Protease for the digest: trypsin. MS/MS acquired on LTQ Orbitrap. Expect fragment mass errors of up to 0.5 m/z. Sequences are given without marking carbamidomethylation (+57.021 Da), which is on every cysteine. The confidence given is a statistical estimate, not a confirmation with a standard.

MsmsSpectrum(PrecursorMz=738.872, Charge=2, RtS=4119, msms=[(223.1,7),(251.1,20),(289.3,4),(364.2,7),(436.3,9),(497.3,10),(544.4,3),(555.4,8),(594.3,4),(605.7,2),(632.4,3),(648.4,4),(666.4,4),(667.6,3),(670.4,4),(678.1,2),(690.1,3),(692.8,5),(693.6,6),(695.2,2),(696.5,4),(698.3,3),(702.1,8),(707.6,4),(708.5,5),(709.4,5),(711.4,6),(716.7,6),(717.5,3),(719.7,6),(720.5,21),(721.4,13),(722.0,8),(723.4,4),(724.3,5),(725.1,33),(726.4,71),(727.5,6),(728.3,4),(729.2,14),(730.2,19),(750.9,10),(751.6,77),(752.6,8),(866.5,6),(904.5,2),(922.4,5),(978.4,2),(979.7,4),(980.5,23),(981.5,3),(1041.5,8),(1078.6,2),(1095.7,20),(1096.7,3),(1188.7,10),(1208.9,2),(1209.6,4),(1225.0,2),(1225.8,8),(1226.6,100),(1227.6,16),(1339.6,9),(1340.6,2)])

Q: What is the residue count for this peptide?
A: It contains 12 residues.

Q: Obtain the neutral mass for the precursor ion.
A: Evaluating 2 × (m/z − 1.00728) gives 1475.729 Da.

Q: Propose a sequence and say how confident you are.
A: {"HIMDNDPVLFNR[Label:13C(6)]": "99%"}

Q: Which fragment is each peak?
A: 1226.6: y10, 751.6: y6, 726.4: b6, 980.5: y8, 251.1: b2, 1095.7: y9, 730.2: prec-H2O++, 1227.6: y10 13C, 497.3: b4, 1339.6: y11, 555.4: y4, 752.6: y6 13C, 223.1: a2, 364.2: b3-H2O, 866.5: y7, 727.5: b6 13C, 922.4: b8, 1209.6: y10-NH3, 594.3: b5-NH3, 670.4: y11++, 981.5: y8 13C, 1096.7: y9 13C, 1078.6: y9-NH3, 1340.6: y11 13C, 904.5: b8-H2O

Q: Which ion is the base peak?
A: Identity of m/z 1226.6: y10 - the last 10 residues (MDNDPVLFNR), charge 1+.

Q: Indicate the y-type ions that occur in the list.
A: y4, y6, y7, y8, y9, y10 and y11.

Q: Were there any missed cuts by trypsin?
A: Zero.

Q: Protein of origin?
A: DNA-directed RNA polymerase II subunit RPB1 (RPO21, P04050), residues 435 to 446.